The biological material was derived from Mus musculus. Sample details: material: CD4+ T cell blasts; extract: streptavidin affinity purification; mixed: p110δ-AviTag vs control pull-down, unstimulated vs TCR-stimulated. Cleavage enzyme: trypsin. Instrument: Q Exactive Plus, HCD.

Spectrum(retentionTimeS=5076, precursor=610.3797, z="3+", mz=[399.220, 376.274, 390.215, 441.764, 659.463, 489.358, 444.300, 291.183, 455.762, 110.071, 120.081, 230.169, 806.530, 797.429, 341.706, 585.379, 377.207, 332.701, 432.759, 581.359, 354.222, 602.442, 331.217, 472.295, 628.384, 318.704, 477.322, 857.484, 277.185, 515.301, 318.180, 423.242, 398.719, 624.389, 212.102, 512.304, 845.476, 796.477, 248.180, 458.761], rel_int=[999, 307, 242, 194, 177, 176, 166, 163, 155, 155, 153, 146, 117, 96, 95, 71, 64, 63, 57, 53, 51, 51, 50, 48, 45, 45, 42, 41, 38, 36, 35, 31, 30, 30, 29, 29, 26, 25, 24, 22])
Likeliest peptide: [TMT6plex]-TLHTDILFGLIK[TMT6plex] 0.99
Modified residues: a TMT 6/10/11-plex tag on the N-terminus and a TMT 6/10/11-plex tag on K12 | Error: -3.0 ppm | Explained intensity: 78% | Backbone bonds with an ion: 11 of 11 | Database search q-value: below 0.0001
Peaks accounted for: {"376.27": "y1", "489.36": "y2", "602.44": "y3", "659.46": "y4", "806.53": "y5", "331.22": "b1", "444.30": "b2", "581.36": "b3", "291.18": "b3(2+)", "341.71": "b4(2+)", "797.43": "b5", "399.22": "b5(2+)", "455.76": "b6(2+)", "512.30": "b7(2+)", "332.70": "b4-H2O(2+)", "390.22": "b5-H2O(2+)", "318.18": "internal-LFG", "110.07": "H immonium", "120.08": "F immonium", "230.17": "whole tag"}